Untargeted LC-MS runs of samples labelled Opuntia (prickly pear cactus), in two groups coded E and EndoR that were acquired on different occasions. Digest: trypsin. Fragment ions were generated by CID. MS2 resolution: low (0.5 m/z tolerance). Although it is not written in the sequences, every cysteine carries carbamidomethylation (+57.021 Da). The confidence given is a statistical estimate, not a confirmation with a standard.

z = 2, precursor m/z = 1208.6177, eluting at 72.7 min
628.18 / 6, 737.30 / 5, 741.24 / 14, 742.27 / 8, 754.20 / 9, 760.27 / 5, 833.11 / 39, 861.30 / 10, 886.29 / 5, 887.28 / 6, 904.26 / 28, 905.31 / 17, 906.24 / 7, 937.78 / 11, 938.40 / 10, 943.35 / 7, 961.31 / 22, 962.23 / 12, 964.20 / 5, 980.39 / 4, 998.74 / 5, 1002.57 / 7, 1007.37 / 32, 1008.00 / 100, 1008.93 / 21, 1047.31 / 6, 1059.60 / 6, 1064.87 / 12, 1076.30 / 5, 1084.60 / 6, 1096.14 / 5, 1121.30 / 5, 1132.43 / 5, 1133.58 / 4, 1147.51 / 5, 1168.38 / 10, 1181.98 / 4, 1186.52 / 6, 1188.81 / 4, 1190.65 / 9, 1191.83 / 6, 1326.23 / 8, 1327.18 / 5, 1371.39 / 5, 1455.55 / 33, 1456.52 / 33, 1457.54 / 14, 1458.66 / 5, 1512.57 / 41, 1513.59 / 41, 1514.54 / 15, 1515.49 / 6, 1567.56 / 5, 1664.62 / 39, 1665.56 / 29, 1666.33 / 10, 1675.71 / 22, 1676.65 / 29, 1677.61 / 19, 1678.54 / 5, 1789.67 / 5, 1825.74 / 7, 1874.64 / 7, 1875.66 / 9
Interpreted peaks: 760.27 is y6 | 861.30 is y7 | 1132.43 is y10 | 1455.55 is y13 | 1512.57 is y14 | 1675.71 is y15 | 1008.00 is y18++ | 1064.87 is y19++ | 628.18 is b6 | 741.24 is b7 | 904.26 is b8 | 961.31 is b9 | 1371.39 is b13 | 886.29 is b8-H2O | 887.28 is b8-NH3 | 943.35 is b9-H2O | 905.31 is b8 13C | 962.23 is b9 13C | 1456.52 is y13 13C | 1513.59 is y14 13C
Peptide matches:
1) SSLDPQIYGPPESAITTELIER (near certain, 99%)
Formula: C106H170N26O38
Precursor mass error: +1.6 ppm
Explained intensity: 48%
Backbone bonds with an ion: 10 of 21
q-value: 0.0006